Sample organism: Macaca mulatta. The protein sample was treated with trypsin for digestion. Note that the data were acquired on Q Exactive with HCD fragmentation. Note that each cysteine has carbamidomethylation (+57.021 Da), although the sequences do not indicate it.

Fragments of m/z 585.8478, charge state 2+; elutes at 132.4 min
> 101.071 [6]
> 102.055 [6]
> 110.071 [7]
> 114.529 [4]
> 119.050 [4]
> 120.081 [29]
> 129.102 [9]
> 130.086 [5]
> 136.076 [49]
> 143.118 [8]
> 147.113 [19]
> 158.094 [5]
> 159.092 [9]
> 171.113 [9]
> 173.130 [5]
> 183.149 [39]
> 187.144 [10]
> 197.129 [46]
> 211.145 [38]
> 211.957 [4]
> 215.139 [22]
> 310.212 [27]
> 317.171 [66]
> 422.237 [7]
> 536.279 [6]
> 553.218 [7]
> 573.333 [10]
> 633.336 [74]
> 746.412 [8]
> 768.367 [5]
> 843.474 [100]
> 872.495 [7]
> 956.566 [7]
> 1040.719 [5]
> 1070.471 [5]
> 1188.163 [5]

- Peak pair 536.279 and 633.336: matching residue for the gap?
  The residue matching the gap of 97.057 is proline (P), residue mass 97.053.

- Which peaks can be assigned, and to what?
  536.279  y4
633.336  y5 +P
317.171  y5^2
746.412  y6 +L
843.474  y7 +P
422.237  y7^2
956.566  y8 +L
215.139  b2 +IT
158.094  y1-17
197.129  b2-18
310.212  b3-18
187.144  a2
183.149  internal-LP-28
211.145  internal-LP
136.076  Imm-Y

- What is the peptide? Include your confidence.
  ITLPLPPYTR - 99%

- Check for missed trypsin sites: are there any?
  None were missed.

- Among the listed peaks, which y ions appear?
  y4, y5, y6, y7 and y8.

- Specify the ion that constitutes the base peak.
  At m/z 843.474: y7, corresponding to the last 7 residues (PLPPYTR), charge 1+.

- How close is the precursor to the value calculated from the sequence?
  The mass error is +0.2 ppm, as the calculated m/z is 585.8477.